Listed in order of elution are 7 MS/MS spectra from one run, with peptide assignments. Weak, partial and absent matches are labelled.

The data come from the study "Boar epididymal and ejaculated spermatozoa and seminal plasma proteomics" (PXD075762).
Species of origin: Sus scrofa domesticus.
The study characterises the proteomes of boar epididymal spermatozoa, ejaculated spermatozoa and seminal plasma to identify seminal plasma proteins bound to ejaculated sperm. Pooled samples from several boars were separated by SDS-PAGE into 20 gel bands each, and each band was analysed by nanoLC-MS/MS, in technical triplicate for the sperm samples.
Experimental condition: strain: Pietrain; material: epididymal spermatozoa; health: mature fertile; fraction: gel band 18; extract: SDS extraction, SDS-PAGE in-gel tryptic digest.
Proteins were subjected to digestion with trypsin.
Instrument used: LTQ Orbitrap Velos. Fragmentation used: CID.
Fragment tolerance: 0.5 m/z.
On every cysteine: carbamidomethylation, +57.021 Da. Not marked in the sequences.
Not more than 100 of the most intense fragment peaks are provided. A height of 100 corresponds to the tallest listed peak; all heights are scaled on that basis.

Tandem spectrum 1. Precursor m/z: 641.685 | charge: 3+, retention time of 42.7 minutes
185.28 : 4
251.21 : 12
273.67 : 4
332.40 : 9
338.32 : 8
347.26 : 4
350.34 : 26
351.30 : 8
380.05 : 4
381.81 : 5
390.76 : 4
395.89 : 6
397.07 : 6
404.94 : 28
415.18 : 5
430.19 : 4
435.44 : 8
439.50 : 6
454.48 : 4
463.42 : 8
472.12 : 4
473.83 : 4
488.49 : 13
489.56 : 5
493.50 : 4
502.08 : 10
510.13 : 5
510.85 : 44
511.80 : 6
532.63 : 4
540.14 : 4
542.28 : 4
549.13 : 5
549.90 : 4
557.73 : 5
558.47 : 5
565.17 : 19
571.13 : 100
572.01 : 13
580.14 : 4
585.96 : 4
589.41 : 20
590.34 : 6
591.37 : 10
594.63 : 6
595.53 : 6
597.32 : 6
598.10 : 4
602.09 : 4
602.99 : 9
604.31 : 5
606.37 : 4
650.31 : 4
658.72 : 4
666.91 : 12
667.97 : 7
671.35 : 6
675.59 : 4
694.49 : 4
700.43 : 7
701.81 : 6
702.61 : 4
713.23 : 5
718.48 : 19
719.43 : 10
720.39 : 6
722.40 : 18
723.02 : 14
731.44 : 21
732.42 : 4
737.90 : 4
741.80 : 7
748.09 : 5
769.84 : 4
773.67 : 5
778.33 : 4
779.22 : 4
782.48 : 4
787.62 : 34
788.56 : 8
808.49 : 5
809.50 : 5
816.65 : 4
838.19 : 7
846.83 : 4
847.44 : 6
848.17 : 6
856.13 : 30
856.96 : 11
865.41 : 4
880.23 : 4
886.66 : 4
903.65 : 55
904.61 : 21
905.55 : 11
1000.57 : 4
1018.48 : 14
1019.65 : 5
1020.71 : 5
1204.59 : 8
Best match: LVHLQKWN(deam)GQETTLVR
Confidence: 95%
Close rivals: LVHLQKWNGQ(deam)ETTLVR, 5%
The fragments leave the site open.
PTMs: deamidation on N8
Intensity explained: 49%
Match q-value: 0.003
Interpreted peaks under the best match: 488.49 -> y4, 589.41 -> y5 +T, 718.48 -> y6 +E, 903.65 -> y8 +GQ, 1018.48 -> y9 +N(deam), 1204.59 -> y10 +W, 602.99 -> y10++, 666.91 -> y11++ +K, 787.62 -> y13++ +LQ, 856.13 -> y14++ +H, 571.13 -> y14+++, 350.34 -> b3 +LVH, 463.42 -> b4 +L, 591.37 -> b5 +Q, 510.85 -> b8++ +KWN(deam), 332.40 -> b3-H2O, 502.08 -> b8-H2O++, 351.30 -> b3 M+1, 489.56 -> y4 M+1, 590.34 -> y5 M+1, 904.61 -> y8 M+1, 1019.65 -> y9 M+1

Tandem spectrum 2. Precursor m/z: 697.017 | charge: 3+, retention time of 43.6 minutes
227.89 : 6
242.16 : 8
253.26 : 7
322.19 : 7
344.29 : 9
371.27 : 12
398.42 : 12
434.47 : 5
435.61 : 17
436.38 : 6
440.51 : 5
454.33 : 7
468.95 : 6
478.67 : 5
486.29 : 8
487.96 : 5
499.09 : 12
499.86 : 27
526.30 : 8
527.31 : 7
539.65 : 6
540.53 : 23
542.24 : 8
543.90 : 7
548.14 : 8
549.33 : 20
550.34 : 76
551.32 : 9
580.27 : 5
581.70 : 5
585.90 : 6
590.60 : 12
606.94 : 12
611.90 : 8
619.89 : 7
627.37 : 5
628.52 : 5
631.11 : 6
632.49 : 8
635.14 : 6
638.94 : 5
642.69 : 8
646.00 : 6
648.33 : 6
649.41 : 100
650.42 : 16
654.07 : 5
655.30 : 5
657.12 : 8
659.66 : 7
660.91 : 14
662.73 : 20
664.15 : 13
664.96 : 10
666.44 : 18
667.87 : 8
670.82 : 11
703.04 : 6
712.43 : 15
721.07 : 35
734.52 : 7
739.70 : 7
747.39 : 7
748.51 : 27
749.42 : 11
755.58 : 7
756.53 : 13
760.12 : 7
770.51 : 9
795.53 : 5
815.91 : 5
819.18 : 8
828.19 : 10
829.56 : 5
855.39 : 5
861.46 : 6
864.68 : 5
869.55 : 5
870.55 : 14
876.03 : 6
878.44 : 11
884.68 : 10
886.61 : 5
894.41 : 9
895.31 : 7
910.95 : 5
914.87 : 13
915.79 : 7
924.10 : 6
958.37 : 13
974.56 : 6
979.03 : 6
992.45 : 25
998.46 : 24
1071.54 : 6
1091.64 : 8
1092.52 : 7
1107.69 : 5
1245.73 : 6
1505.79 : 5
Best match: RLQQTQN(deam)QVDEVVDIM(ox)R
Confidence: 40%
Close rivals: RLQQTQ(deam)NQVDEVVDIM(ox)R, 25%; RLQQTQNQ(deam)VDEVVDIM(ox)R, 15%; RLQQ(deam)TQNQVDEVVDIM(ox)R, 10%
The fragments leave the site open.
Interpreted peaks under the best match: 322.19 -> y2 +M(ox)R, 550.34 -> y4 +DI, 649.41 -> y5 +V, 748.51 -> y6 +V, 992.45 -> y8 +DE, 1091.64 -> y9 +V, 667.87 -> y11++ +N(deam)Q, 398.42 -> b3 +RLQ, 526.30 -> b4 +Q, 627.37 -> b5 +T, 755.58 -> b6 +Q, 870.55 -> b7 +N(deam), 998.46 -> b8 +Q, 499.86 -> b8++, 549.33 -> b9++ +V, 606.94 -> b10++ +D, 721.07 -> b12++ +EV, 770.51 -> b13++ +V, 828.19 -> b14++ +D, 884.68 -> b15++ +I, 253.26 -> b2-NH3, 540.53 -> b9-H2O++, 819.18 -> b14-H2O++, 435.61 -> b7++ or y3, 958.37 -> b16++ or y16-H2O++, 551.32 -> y4 M+1, 650.42 -> y5 M+1, 749.42 -> y6 M+1

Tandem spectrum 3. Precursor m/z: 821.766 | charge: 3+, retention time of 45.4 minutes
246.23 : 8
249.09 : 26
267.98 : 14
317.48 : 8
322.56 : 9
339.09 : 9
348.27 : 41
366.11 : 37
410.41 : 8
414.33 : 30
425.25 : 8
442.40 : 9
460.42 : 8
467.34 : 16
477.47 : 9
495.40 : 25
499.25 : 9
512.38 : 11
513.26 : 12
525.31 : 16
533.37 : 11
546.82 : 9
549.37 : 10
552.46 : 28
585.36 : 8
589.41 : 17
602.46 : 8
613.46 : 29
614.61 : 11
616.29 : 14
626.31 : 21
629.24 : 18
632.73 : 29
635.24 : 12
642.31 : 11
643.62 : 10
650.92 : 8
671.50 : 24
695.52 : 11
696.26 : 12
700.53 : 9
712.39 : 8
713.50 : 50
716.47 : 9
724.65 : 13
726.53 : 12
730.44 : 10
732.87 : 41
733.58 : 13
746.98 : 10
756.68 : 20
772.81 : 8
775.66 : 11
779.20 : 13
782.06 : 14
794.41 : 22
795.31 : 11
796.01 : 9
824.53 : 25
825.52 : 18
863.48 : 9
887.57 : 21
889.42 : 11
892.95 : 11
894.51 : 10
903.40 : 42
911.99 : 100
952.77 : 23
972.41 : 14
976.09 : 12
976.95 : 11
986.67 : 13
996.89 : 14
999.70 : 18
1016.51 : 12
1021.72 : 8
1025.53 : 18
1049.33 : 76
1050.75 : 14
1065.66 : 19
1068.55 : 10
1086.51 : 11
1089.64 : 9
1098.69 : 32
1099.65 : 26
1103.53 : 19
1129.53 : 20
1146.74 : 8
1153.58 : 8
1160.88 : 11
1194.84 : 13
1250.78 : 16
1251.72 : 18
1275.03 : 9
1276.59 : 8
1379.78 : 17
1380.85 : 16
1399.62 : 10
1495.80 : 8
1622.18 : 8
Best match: EHVFQHETLFENKPLAQGPLK isolated at M+1
Confidence: 90%
Close rivals: EHVFQ(deam)HETLFENKPLAQGPLK, 10%
Deamidation and a 13C precursor both add about 1 Da.
PTMs: none
Intensity explained: 34%
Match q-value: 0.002
Interpreted peaks under the best match: 414.33 -> y4, 613.46 -> y6 +AQ, 726.53 -> y7 +L, 1065.66 -> y10 +NKP, 533.37 -> y10++, 1194.84 -> y11 +E, 671.50 -> y12++ +F, 911.99 -> y16++, 650.92 -> y17+++ +Q, 1049.33 -> y18++ +F, 1098.69 -> y19++ +V, 732.87 -> y19+++, 366.11 -> b3 +EHV, 513.26 -> b4 +F, 756.68 -> b12++, 249.09 -> b2-H2O, 348.27 -> b3-H2O, 889.42 -> b7-H2O, 1103.53 -> b9-H2O, 614.61 -> y6 M+1

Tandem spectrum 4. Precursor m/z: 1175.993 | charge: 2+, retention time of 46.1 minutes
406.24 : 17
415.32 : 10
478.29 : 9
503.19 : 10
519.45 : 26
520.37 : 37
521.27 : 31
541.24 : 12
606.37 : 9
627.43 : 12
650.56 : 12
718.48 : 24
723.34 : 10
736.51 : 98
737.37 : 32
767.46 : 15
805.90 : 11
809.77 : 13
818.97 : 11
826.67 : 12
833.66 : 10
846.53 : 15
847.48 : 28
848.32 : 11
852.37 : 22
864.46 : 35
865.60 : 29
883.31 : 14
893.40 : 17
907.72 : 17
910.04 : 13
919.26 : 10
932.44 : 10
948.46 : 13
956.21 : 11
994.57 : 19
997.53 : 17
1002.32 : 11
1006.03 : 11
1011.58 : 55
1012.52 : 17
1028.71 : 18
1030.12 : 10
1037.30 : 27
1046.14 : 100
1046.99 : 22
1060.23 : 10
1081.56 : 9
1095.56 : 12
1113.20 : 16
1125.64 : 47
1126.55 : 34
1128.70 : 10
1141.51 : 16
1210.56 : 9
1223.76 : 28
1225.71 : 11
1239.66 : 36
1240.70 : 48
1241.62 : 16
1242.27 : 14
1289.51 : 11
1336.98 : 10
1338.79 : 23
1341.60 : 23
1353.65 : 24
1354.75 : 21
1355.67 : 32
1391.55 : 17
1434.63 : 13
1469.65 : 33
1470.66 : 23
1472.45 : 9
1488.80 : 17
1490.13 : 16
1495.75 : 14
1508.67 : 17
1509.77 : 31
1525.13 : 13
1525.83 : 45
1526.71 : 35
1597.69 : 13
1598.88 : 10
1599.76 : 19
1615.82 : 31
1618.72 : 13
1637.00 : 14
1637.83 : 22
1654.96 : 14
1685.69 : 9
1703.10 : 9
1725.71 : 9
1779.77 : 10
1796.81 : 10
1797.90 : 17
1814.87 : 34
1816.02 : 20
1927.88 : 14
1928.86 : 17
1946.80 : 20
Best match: FIYGGCQGNN(deam)NNFQSENVCK
Confidence: 40%
Close rivals: FIYGGCQGNNNN(deam)FQSENVCK, 35%; FIYGGCQGNNN(deam)NFQSENVCK, 10%; FIYGGCQGN(deam)NNNFQSENVCK, 10%
The fragments leave the site open.
Interpreted peaks under the best match: 520.37 -> y4, 736.51 -> y6 +SE, 864.46 -> y7 +Q, 1011.58 -> y8 +F, 1125.64 -> y9 +N, 1239.66 -> y10 +N, 1525.83 -> y13 +GNN(deam), 907.72 -> y15++ +CQ, 1927.88 -> y17 +GG, 1046.14 -> y18++ +Y, 997.53 -> b9, 1615.82 -> b14, 718.48 -> y6-H2O, 846.53 -> y7-H2O, 847.48 -> y7-NH3, 994.57 -> y8-NH3, 1796.81 -> y15-NH3, 1095.56 -> b10-NH3, 1469.65 -> b13-H2O, 1597.69 -> b14-H2O, 1685.69 -> b15-NH3, 1814.87 -> b16-NH3, 406.24 -> y3 or b3-H2O, 737.37 -> y6 M+1, 848.32 -> y7-NH3 M+1, 1012.52 -> y8 M+1, 1126.55 -> y9 M+1, 1526.71 -> y13 M+1, 1598.88 -> b14-H2O M+1, 1816.02 -> b16-NH3 M+1

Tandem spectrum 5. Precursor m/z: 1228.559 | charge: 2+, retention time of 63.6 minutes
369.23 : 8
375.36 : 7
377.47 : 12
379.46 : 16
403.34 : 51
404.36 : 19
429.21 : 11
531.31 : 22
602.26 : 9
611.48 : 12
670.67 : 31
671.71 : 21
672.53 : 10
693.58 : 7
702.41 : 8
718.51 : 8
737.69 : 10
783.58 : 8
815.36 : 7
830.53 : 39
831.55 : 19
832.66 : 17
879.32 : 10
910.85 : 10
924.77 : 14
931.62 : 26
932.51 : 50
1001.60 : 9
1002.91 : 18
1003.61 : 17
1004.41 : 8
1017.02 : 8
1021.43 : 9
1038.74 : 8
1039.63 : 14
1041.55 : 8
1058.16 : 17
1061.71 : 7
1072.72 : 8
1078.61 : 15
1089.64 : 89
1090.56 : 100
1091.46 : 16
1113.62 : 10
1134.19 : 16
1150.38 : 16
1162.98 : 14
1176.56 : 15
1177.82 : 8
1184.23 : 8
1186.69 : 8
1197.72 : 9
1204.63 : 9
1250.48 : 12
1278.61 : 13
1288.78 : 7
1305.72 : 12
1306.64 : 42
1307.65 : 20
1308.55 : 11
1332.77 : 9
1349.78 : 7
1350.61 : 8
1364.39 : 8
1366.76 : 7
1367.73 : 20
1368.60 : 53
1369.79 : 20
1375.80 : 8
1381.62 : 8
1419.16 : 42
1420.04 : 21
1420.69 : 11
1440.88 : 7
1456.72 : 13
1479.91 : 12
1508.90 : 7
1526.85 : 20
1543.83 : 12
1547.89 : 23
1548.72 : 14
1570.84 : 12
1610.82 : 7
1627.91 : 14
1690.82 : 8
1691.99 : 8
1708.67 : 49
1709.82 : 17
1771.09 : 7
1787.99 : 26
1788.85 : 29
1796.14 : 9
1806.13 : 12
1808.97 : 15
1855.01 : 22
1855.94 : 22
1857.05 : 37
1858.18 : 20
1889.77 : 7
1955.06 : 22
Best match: VKDCVFCELTDSATCPGIPMR
Confidence: 99%
PTMs: only the fixed ones
Intensity explained: 25%
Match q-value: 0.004
Taxon: Sus scrofa
Termini: one end was not made by the enzyme
Interpreted peaks: 403.34 -> y3 +PMR, 670.67 -> y6 +PGI, 830.53 -> y7 +C, 931.62 -> y8 +T, 1089.64 -> y10 +SA, 1204.63 -> y11 +D, 1305.72 -> y12 +T, 1547.89 -> y14 +EL, 1855.01 -> y16 +FC, 1038.74 -> b8, 1367.73 -> b11 +LTD, 1186.69 -> y11-H2O, 1288.78 -> y12-NH3, 1349.78 -> b11-H2O, 1508.90 -> b13-NH3, 404.36 -> y3 M+1, 831.55 -> y7 M+1, 1548.72 -> y14 M+1, 1855.94 -> y16 M+1

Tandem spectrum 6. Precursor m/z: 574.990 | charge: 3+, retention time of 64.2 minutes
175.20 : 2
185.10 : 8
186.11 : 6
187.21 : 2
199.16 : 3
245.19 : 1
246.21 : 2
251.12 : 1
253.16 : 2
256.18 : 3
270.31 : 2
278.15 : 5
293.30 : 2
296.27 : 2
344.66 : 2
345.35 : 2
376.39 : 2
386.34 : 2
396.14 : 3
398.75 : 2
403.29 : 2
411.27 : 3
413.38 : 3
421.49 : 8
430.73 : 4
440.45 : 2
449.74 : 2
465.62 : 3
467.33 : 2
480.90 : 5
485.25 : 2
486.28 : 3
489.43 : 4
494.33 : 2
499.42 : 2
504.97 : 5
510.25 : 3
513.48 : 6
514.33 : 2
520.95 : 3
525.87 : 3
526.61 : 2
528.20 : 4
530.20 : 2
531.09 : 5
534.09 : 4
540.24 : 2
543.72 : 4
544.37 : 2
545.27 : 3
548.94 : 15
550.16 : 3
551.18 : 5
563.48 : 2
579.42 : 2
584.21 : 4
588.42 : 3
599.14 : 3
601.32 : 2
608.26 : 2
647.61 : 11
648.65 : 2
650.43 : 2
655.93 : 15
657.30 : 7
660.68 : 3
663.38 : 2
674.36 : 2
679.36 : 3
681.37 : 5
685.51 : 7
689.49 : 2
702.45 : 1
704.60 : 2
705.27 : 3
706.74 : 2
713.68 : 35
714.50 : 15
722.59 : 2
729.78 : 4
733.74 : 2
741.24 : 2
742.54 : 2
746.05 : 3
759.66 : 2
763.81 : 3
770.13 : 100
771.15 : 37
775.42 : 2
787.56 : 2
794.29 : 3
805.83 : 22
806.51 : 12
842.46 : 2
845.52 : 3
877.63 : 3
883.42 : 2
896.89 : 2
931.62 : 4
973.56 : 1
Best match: LALN(deam)DVAALHGPIVYR
Confidence: 98%
PTMs: deamidation on N4
Intensity explained: 41%
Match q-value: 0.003
Taxon: Sus scrofa
Interpreted peaks: 548.94 -> y10++, 655.93 -> y12++ +DV, 713.68 -> y13++ +N(deam), 770.13 -> y14++ +L, 805.83 -> y15++ +A, 185.10 -> b2 +LA, 413.38 -> b4 +LN(deam), 528.20 -> b5 +D, 647.61 -> y5 or y12-NH3++

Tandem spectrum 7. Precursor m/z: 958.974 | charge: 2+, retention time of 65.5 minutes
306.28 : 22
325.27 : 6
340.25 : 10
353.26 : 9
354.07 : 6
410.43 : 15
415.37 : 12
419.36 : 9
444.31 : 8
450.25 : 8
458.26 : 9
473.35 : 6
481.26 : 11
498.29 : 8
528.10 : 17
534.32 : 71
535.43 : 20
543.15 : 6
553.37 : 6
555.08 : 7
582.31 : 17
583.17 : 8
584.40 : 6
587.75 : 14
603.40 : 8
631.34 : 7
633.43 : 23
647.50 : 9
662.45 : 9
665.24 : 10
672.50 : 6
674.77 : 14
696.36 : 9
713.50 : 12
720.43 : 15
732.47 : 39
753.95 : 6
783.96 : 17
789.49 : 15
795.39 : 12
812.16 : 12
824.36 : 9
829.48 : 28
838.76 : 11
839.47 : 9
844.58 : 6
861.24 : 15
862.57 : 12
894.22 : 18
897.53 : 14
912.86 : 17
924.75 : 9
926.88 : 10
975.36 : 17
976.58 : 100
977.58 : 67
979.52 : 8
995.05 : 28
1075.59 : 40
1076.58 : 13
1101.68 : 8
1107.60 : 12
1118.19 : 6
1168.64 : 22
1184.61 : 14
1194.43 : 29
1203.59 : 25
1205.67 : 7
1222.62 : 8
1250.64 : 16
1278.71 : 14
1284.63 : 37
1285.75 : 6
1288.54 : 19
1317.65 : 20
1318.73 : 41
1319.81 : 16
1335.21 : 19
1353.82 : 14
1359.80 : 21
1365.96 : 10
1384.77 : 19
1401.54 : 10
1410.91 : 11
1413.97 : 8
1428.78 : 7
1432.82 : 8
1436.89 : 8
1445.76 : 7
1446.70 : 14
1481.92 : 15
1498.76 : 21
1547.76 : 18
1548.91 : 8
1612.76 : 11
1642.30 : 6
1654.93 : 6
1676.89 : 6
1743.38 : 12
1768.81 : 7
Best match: LQQTQ(deam)NQVDEVVDIMR
Confidence: 40%
Close rivals: LQQTQN(deam)QVDEVVDIMR, 40%; LQQTQNQ(deam)VDEVVDIMR, 5%; LQQ(deam)TQNQVDEVVDIMR, 5%
The fragments leave the site open.
Interpreted peaks under the best match: 306.28 -> y2 +MR, 419.36 -> y3 +I, 534.32 -> y4 +D, 633.43 -> y5 +V, 732.47 -> y6 +V, 976.58 -> y8 +DE, 1075.59 -> y9 +V, 1203.59 -> y10 +Q, 1317.65 -> y11 +N, 1446.70 -> y12 +Q(deam), 1547.76 -> y13 +T, 1284.63 -> b11, 1498.76 -> b13 +VD, 844.58 -> y7-NH3, 1428.78 -> y12-H2O, 353.26 -> b3-NH3, 582.31 -> b5-H2O, 696.36 -> b6-H2O, 824.36 -> b7-H2O, 1168.64 -> b10-NH3, 535.43 -> y4 M+1, 977.58 -> y8 M+1, 1076.58 -> y9 M+1, 1285.75 -> b11 M+1, 1548.91 -> y13 M+1